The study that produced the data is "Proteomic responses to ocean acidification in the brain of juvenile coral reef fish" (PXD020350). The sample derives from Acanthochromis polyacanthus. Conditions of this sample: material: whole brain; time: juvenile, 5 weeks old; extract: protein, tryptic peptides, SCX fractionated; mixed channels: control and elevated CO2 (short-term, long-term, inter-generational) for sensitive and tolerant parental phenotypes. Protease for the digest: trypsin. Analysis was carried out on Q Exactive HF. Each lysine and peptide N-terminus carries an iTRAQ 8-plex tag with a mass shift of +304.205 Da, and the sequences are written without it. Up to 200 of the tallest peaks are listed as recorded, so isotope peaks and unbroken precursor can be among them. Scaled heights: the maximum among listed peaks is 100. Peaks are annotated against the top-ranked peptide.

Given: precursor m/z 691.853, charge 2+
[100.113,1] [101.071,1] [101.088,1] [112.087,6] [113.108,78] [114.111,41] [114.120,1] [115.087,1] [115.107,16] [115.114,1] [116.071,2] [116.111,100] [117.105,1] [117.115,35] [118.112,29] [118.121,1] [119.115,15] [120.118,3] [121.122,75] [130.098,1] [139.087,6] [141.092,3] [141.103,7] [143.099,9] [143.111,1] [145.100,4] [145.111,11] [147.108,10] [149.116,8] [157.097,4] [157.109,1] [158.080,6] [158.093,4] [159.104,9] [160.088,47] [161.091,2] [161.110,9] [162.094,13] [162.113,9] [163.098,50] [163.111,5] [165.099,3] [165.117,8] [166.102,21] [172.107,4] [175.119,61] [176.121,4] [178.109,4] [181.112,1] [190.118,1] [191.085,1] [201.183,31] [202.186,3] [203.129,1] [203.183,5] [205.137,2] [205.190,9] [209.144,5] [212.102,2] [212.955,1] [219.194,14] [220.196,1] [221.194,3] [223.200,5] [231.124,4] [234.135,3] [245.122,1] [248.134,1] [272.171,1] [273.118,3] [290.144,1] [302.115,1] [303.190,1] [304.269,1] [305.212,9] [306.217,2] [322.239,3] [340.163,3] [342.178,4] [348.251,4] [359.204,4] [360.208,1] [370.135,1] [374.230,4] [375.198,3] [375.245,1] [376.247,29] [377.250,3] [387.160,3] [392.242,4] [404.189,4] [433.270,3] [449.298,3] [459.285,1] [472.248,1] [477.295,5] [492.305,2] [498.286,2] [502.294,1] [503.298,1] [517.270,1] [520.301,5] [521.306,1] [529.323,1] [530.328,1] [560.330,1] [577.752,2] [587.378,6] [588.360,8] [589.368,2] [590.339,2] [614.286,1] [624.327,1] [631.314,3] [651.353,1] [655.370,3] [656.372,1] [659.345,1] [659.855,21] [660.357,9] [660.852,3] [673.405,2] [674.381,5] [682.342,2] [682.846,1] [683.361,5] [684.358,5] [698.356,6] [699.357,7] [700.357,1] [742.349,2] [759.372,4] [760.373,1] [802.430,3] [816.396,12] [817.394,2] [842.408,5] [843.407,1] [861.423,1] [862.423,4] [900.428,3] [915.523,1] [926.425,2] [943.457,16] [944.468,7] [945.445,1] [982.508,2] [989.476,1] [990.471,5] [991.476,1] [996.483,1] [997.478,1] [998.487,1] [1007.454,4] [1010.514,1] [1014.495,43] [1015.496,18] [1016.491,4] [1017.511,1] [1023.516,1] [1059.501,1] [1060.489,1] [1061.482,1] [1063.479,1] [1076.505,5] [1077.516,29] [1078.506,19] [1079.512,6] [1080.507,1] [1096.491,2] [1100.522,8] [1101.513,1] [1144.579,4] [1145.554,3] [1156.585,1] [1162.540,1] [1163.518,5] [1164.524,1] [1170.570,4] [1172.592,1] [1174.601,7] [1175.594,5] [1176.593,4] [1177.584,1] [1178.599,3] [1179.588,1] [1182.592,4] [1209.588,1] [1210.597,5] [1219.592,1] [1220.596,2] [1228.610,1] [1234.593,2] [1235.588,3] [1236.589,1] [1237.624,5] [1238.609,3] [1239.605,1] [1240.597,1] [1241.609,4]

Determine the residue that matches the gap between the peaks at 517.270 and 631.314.
A residue mass of 114.043, that of asparagine (N), matches the observed gap of 114.044.

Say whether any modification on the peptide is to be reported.
Yes - oxidation on M3.

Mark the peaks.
{"175.119": "y1", "290.144": "y2", "404.189": "y3", "517.270": "y4", "631.314": "y5", "759.372": "y6", "1007.454": "y8", "376.247": "b1", "477.295": "b2", "624.327": "b3", "157.109": "y1-H2O", "158.093": "y1-NH3", "273.118": "y2-NH3", "387.160": "y3-NH3", "614.286": "y5-NH3", "742.349": "y6-NH3", "842.408": "y7-CH4SO", "943.457": "y8-CH4SO", "459.285": "b2-H2O", "560.330": "b3-CH4SO", "802.430": "b5-CH4SO", "915.523": "b6-CH4SO", "1144.579": "b8-CH4SO", "348.251": "a1", "449.298": "a2", "659.855": "prec-CH4SO++", "101.071": "Q immonium", "112.087": "R-NH3 immonium", "305.212": "cleaved tag", "113.108": "tag reporter", "114.111": "tag reporter", "114.120": "tag reporter", "115.107": "tag reporter", "115.114": "tag reporter", "116.111": "tag reporter", "117.105": "tag reporter", "117.115": "tag reporter", "118.112": "tag reporter", "118.121": "tag reporter", "119.115": "tag reporter", "120.118": "tag reporter", "121.122": "tag reporter", "176.121": "y1 M+1", "306.217": "cleaved tag M+1", "377.250": "b1 M+1", "660.357": "prec-CH4SO++ M+1", "760.373": "y6 M+1", "843.407": "y7-CH4SO M+1", "944.468": "y8-CH4SO M+1"}

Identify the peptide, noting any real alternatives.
{"ATM(+15.99)QNLNDR": 0.99}

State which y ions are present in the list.
y1, y2, y3, y4, y5, y6 and y8.

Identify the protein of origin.
Keratin, type I cytoskeletal 17 (KRT17, Q04695, Homo sapiens), residues 86 to 94; the same sequence is also encoded elsewhere (other genes: 4).

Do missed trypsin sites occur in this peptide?
None present.